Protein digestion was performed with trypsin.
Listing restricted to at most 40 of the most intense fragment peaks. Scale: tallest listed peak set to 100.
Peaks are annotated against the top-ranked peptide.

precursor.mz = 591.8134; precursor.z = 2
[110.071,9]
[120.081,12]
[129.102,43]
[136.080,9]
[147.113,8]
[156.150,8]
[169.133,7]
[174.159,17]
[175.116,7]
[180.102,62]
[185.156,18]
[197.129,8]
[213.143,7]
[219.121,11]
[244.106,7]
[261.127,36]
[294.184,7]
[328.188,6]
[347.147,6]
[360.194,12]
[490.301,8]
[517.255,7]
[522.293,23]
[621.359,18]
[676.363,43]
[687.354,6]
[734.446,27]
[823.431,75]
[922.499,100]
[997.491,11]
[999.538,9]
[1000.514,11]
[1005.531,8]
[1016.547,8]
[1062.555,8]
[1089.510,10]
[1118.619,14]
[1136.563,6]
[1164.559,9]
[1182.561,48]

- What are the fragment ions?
  922.499 → y8
823.431 → y7
676.363 → y6
261.127 → b2
120.081 → Imm-F
360.194 → b3
490.301 → y4
1005.531 → y9-CH4SO
197.129 → b2-CH4SO
175.116 → y1

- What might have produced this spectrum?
  IM(ox)VFGEITTR (high, 99%)

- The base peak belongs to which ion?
  mz=922.499; ion=y8; description=the last 8 residues (VFGEITTR), charge 1+